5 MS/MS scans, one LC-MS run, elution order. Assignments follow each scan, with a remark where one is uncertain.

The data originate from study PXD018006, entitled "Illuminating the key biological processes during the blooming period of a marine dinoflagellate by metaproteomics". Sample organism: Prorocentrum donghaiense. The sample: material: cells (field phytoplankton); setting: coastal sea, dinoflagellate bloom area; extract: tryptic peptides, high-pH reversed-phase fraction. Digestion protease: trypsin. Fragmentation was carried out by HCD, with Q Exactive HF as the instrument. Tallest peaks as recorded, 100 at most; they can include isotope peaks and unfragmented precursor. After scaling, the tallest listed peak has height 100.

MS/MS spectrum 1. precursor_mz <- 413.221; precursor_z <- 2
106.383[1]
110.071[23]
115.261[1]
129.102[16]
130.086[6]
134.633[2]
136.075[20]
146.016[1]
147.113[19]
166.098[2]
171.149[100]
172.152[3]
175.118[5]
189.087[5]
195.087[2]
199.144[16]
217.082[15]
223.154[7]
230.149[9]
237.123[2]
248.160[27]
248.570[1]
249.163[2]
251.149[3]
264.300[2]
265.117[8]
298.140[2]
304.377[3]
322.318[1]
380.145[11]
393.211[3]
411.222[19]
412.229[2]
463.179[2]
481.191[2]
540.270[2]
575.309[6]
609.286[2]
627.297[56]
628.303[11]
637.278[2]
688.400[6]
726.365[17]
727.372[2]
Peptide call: VVSEYTK
Probability correct: 98%
Competing matches: n/a
Fragment matches: 129.102 [y(1)-18], 130.086 [y(1)-17], 136.075 [imm(Y)], 147.113 [y(1)], 171.149 [a(2)], 172.152 [a(2) 13C], 189.087 [int SE-28], 199.144 [b(2)], 217.082 [int SE], 230.149 [y(2)-18], 237.123 [int YT-28], 248.160 [y(2)], 249.163 [y(2) 13C], 265.117 [int YT], 380.145 [int SEY], 393.211 [y(3)-18], 411.222 [y(3)], 412.229 [y(3) 13C], 481.191 [int SEYT], 540.270 [y(4)], 609.286 [y(5)-18], 627.297 [y(5)], 628.303 [y(5) 13C], 726.365 [y(6)], 727.372 [y(6) 13C]

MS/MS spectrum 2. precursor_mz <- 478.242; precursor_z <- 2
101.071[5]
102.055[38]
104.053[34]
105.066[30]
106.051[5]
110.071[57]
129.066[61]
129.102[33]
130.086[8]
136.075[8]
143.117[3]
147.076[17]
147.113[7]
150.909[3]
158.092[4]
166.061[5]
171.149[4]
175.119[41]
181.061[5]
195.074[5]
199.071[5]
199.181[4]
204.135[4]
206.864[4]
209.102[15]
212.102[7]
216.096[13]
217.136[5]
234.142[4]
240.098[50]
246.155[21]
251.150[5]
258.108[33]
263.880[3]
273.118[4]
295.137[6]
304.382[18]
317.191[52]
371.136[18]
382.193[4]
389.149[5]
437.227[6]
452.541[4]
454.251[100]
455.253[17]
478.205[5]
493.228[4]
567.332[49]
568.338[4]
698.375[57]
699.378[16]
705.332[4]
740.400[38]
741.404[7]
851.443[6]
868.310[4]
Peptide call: EQMIHAAR
Probability correct: 98%
Competing matches: n/a
Fragment matches: 101.071 [imm(Q)], 102.055 [a(1)], 104.053 [imm(M)], 110.071 [imm(H)], 158.092 [y(1)-17], 175.119 [y(1)], 209.102 [int HA], 240.098 [b(2)-18], 246.155 [y(2)], 251.150 [int IH], 258.108 [b(2)], 317.191 [y(3)], 371.136 [b(3)-18], 389.149 [b(3)], 437.227 [y(4)-17], 454.251 [y(4)], 455.253 [y(4) 13C], 567.332 [y(5)], 568.338 [y(5) 13C], 698.375 [y(6)], 699.378 [y(6) 13C]

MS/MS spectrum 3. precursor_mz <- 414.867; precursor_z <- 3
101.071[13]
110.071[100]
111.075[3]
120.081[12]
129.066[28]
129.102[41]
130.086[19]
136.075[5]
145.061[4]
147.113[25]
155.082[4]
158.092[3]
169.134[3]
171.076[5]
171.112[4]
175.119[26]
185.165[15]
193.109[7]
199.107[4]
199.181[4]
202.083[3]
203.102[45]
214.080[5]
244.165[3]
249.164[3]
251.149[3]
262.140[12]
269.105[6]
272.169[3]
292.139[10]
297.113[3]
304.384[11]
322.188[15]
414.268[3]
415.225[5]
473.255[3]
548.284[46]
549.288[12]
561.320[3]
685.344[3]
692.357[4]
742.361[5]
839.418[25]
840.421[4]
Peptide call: AGSSTPGHPEFR
Probability correct: 95%
Competing matches: n/a
Fragment matches: 101.071 [a(2)], 110.071 [imm(H)], 111.075 [imm(H) 13C], 120.081 [imm(F)], 129.066 [b(2)], 145.061 [int GS], 155.082 [int PG], 158.092 [y(1)-17], 171.112 [int TP-28], 175.119 [y(1)], 199.107 [int TP], 292.139 [int PGH], 322.188 [y(2)], 548.284 [y(4)], 549.288 [y(4) 13C], 685.344 [y(5)], 742.361 [y(6)], 839.418 [y(7)], 840.421 [y(7) 13C]

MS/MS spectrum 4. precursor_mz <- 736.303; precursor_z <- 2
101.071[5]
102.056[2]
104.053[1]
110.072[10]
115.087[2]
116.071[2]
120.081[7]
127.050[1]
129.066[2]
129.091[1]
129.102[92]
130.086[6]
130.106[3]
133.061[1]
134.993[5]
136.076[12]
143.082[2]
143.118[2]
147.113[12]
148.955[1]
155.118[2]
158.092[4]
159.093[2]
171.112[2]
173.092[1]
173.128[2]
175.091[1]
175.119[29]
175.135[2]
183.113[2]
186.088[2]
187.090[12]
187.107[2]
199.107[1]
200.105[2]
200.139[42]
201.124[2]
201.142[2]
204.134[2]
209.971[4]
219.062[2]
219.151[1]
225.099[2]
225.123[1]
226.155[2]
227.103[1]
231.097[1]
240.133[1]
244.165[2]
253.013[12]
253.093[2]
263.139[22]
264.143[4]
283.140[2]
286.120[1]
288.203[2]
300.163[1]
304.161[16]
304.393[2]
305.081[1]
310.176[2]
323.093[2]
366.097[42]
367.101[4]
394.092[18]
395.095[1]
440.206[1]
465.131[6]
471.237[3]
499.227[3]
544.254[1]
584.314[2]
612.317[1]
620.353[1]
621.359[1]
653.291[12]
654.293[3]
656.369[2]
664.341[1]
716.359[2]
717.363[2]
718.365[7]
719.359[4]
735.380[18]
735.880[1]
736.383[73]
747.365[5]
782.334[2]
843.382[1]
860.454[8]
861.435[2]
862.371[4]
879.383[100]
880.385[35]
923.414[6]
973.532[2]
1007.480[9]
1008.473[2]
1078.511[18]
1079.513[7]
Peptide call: none found

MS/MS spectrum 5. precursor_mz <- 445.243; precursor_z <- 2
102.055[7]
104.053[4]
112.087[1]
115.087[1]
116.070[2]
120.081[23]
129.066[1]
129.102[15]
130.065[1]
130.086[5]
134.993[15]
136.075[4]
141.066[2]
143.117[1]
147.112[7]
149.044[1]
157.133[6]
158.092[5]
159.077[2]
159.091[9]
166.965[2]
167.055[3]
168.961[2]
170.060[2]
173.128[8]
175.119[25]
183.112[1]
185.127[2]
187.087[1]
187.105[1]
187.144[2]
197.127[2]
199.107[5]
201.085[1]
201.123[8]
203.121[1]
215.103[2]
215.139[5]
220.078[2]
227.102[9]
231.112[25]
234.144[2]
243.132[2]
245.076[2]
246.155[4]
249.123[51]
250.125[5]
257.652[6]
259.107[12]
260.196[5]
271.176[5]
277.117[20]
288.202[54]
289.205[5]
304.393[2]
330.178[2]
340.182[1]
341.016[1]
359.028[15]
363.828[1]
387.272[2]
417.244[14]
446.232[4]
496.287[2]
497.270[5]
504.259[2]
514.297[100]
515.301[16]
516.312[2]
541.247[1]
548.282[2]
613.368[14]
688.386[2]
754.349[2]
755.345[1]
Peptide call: EFVPELR
Probability correct: 85%
Competing matches: other (15%)
Fragment matches: 102.055 [a(1)], 112.087 [imm(R-17)], 120.081 [imm(F)], 158.092 [y(1)-17], 175.119 [y(1)], 197.127 [int VP], 199.107 [int PE-28], 215.139 [int EL-28], 227.102 [int PE], 243.132 [int EL], 249.123 [a(2)], 250.125 [a(2) 13C], 257.652 [y(4)(2+)], 259.107 [b(2)-18], 271.176 [y(2)-17], 277.117 [b(2)], 288.202 [y(2)], 289.205 [y(2) 13C], 417.244 [y(3)], 496.287 [y(4)-18], 497.270 [y(4)-17], 514.297 [y(4)], 515.301 [y(4) 13C], 613.368 [y(5)]